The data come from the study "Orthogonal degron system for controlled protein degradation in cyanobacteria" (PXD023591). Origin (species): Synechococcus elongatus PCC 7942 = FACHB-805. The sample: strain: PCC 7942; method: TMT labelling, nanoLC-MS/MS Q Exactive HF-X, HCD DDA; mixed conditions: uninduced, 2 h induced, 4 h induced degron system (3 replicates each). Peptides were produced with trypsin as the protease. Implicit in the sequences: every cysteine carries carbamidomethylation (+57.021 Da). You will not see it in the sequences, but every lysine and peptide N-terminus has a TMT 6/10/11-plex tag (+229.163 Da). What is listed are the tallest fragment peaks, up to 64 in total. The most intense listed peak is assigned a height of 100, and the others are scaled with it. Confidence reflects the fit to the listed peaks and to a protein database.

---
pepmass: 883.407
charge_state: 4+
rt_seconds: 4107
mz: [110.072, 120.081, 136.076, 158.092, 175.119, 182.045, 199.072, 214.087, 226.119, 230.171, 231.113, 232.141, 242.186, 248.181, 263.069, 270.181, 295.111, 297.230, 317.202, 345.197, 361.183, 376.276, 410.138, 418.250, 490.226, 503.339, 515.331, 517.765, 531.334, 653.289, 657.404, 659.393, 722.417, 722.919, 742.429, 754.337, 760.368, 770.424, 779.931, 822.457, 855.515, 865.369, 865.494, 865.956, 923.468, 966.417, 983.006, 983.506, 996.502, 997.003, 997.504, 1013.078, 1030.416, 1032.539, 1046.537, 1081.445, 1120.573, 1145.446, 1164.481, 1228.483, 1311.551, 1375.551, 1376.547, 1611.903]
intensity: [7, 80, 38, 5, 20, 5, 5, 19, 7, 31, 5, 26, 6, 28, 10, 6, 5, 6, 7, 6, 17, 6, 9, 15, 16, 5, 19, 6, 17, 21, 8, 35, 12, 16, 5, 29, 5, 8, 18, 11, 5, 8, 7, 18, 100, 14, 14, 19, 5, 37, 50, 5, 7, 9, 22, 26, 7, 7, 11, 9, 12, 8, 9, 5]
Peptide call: STLQYTYKDGDDFVFM(+15.99)DM(+15.99)ETYEEGR
Confidence in the match: confident, 99%
Elemental formula: C149[13C]8H230N32[15N]2O54S2
Calculated mass: 3529.5947 Da
Cleavages seen: 19 of 24
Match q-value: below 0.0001
From protein: Elongation factor P (efp, Q54760)
Neutral mass: 3529.599 Da
Annotated peaks:
120.081,immonium F
136.076,immonium Y
158.092,y1-17
175.119,y1
230.171,whole tag
232.141,y2
263.069,int. M(+15.99)D
295.111,int. FM(+15.99)
317.202,b1
361.183,y3
410.138,int. FM(+15.99)D
418.250,b2
490.226,y4
503.339,a3
531.334,b3
653.289,y5
659.393,b4
722.417,b8^2
722.919,b8^2+i
754.337,y6
779.931,b9^2
822.457,b5
865.369,y7-18
865.956,b11^2
923.468,b12^2
966.417,y8-64
997.003,b13^2
997.504,b13^2+i
1030.416,y8
1046.537,b14^2
1081.445,y9-64
1145.446,y9
1228.483,y10-64
1375.551,y11-64
1376.547,y11-64+i